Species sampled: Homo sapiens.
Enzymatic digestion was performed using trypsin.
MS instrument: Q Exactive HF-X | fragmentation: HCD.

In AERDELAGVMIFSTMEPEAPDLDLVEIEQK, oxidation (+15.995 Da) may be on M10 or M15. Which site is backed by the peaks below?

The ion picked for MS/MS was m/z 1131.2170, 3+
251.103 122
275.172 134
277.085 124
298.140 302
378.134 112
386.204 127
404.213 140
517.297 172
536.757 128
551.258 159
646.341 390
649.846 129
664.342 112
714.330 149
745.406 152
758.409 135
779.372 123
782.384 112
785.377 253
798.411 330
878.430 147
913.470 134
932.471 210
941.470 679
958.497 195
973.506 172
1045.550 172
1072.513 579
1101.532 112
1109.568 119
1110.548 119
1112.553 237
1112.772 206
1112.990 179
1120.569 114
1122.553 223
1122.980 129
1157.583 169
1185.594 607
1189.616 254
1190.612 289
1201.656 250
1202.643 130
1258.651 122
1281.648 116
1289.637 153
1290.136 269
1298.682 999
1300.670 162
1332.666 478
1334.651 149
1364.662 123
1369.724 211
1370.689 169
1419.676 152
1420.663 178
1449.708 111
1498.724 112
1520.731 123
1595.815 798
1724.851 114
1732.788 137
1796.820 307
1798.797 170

The peptide is AERDELAGVMIFSTM[Oxidation]EPEAPDLDLVEIEQK; the site is M15. On the basis of b10 at 1072.513, b11 at 1185.594 and b12 at 1332.666, the site that fits is M15, not M10.

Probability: 0.99
Explained peaks:
y2	275.17
y3	404.21
y4	517.30
y5	646.34
y6	745.41
y8	973.51
y11	1298.68
y11++	649.85
y12	1369.72
y14	1595.82
y14++	798.41
y15	1724.85
b6	714.33
b7	785.38
b9	941.47
b10	1072.51
b10++	536.76
b11	1185.59
b12	1332.67
b13	1419.68
b14	1520.73
b16	1796.82
y3-H2O	386.20
y11-NH3	1281.65
b25-H2O++	1364.66
a9	913.47
internal M[Oxidation]E	277.09
internal PEA	298.14
internal TM[Oxidation]E	378.13